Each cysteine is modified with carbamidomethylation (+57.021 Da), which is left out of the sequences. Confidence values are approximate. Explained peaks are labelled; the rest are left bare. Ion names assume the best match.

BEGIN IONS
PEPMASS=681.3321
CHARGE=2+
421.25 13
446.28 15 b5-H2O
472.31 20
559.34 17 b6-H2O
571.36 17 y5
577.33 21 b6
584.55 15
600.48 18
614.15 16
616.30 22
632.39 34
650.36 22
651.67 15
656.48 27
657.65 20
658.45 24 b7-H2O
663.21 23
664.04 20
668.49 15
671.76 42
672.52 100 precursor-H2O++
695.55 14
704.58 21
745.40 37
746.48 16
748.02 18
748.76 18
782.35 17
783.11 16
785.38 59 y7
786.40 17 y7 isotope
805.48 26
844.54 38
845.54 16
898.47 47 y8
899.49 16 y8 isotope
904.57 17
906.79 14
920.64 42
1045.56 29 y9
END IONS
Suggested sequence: SGTAFLVDYSSSK
Est. probability: 0.90
Molecular formula: C60H92N14O22
Order not fixed by the main ion series: S1-A4, V7-D8, Y9-K13

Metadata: The sample originates from Magallana gigas. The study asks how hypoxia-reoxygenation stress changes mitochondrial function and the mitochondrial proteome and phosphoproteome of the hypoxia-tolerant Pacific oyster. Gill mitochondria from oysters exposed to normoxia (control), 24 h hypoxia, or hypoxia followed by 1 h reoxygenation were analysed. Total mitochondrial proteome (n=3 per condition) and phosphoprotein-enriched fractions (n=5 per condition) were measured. Sample conditions: material: gill mitochondria; extract: phosphoprotein-enriched mitochondrial proteins. Digestion was done with trypsin. Fragments were measured at unit resolution, so match them within 0.5 m/z.